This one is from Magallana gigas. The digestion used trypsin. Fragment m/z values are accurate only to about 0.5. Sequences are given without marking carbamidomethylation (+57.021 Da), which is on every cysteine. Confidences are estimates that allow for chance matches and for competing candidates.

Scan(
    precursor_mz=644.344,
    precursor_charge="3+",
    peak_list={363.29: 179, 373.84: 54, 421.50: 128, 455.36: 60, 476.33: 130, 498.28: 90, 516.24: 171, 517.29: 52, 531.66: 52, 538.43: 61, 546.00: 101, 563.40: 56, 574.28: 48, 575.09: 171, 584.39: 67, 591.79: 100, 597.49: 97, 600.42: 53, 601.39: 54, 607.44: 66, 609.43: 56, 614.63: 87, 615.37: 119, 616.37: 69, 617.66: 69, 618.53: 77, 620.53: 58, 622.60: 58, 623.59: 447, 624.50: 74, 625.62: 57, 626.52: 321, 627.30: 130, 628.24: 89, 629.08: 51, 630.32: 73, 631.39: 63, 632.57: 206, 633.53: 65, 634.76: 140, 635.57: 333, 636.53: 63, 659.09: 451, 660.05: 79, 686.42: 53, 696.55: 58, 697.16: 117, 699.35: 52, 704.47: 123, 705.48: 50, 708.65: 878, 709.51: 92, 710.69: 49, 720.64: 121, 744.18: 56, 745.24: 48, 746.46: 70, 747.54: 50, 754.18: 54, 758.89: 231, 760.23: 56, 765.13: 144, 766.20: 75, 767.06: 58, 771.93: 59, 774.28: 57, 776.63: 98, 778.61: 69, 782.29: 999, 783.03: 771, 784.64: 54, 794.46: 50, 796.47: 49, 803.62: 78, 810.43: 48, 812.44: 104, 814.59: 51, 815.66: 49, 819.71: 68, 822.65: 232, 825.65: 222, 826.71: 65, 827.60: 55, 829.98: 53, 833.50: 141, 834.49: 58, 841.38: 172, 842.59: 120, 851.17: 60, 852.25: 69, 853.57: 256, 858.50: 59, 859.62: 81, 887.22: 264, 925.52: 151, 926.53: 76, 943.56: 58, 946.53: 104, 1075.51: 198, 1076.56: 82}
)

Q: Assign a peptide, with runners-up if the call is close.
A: GTEDIVAPHGIPLDLLDR
How sure: 0.99

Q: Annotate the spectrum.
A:
* 498.28 = y4-H2O or b5-H2O
* 516.24 = y4 or b5
* 546.00 = b11^2
* 575.09 = y10^2
* 591.79 = y16^3
* 615.37 = b6
* 623.59 = y11^2
* 659.09 = y12^2
* 686.42 = b7
* 708.65 = y13^2 or b14^2
* 765.13 = y14^2 or b15^2
* 783.03 = b8
* 812.44 = b16-H2O^2
* 822.65 = y15^2
* 841.38 = y7
* 887.22 = y16^2